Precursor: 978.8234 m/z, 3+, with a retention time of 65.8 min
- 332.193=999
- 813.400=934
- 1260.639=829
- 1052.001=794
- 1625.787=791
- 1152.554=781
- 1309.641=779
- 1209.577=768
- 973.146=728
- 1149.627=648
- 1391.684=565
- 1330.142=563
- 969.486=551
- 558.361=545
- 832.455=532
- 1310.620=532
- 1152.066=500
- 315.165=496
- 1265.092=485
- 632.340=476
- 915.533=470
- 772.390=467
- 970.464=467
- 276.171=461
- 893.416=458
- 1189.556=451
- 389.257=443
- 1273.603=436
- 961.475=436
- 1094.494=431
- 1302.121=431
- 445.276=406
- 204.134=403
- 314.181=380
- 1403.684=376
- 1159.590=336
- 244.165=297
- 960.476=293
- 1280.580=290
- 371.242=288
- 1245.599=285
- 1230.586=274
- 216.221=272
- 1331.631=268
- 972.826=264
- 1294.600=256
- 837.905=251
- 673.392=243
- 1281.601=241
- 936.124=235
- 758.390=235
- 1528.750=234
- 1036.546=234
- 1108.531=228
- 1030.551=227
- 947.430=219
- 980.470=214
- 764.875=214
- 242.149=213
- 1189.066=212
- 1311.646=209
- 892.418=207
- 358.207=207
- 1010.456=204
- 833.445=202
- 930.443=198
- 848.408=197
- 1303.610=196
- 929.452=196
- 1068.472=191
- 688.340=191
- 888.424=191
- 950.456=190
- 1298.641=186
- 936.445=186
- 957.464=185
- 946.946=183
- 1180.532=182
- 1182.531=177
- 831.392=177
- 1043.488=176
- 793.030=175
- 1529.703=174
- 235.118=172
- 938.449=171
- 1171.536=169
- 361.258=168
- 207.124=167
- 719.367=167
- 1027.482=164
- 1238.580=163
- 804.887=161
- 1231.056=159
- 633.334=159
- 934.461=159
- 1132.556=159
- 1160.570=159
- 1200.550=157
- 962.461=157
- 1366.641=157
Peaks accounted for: y2 +GK 204.134 | y3 +Q 332.193 | y4 +I 445.276 | y5 +L 558.361 | y6 +D 673.392 | y8 +NK 915.533 | y9 +D 1030.551 | y10 +E 1159.590 | y11 +T 1260.639 | y12 +M 1391.684 | y13 +H 1528.750 | y13++ 764.875 | y14 +P 1625.787 | y14++ 813.400 | y15++ +C[+57.0215] 893.416 | y18++ +FGL 1052.001 | y19++ +I 1108.531 | y20++ +S 1152.066 | y21++ +D 1209.577 | y22++ +Q 1273.603 | y23++ +I 1330.142 | y24++ +F 1403.684 | y24+++ 936.124 | b2 +KF 276.171 | b3 +I 389.257 | b5 +QD 632.340 | b6 +S 719.367 | b7 +I 832.455 | b9 +FG 1036.546 | b10 +L 1149.627 | b13++ +C[+57.0215]PH 772.390 | b14++ +M 837.905 | b15++ +T 888.424 | b17++ +ED 1010.456 | b20++ +NKD 1189.066 | b21++ +L 1245.599 | b22++ +I 1302.121 | y3-H2O 314.181 | y3-NH3 315.165 | y14-NH3++ 804.887 | y18-NH3++ 1043.488 | y22-NH3++ 1265.092 | b3-H2O 371.242 | b20-NH3++ 1180.532 | a3 361.258 | precursor-H2O+++ 972.826 | precursor-NH3+++ 973.146 | int PH-CO 207.124 | int PH 235.118 | int IQ 242.149
What it could be:
  KFIQDSIFGLC[+57.0215]PHMTEDNKDLIQGK: 99%
Monoisotopic mass: 2933.4415 Da | Explained intensity: 61% | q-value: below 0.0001 | Protein: Protein disulfide-isomerase A3 (Pdia3, P27773) | Observed mass: 2933.448 Da

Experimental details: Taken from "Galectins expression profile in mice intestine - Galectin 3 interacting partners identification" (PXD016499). Organism: Mus musculus. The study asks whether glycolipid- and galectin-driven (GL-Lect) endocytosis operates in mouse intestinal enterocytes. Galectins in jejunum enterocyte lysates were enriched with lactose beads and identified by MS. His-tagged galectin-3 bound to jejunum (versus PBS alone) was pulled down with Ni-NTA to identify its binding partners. Protease for the digest: trypsin. Fragmentation technique: HCD.